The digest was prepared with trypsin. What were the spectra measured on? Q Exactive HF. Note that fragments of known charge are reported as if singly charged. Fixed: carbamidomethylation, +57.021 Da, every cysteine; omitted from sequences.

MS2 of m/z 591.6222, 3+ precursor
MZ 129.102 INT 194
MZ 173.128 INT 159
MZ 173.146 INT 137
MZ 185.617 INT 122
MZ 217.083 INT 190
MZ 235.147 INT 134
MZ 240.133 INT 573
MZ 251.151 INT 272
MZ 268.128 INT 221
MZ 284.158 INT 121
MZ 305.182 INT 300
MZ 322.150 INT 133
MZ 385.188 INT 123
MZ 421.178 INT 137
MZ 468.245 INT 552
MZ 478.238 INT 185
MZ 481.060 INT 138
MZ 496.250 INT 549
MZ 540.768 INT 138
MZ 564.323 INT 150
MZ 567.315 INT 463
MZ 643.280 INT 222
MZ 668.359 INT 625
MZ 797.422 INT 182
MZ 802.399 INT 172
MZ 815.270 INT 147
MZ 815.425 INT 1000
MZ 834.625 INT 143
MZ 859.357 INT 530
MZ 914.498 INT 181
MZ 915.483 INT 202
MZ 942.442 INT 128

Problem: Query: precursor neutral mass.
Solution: 1771.845 Da, obtained as 3 × (m/z − 1.00728).

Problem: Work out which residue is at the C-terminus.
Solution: K (lysine).

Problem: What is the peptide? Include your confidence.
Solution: {"IHSSAM[Oxidation]TDVFTVYSAK": 0.99}

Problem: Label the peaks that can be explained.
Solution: 129.102 y1-H2O, 217.083 internal TD, 251.151 b2, 284.158 y5^2+, 305.182 y3, 322.150 b6^2+, 421.178 b8-H2O^2+, 468.245 y4, 478.238 b5-H2O, 496.250 b5, 567.315 y5, 643.280 b6, 668.359 y6, 797.422 y7-H2O, 815.425 y7, 859.357 b8, 914.498 y8

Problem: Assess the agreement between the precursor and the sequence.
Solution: Theory gives m/z 591.6223; the error is then -0.2 ppm.

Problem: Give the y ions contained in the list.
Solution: y3, y4, y5, y6, y7 and y8.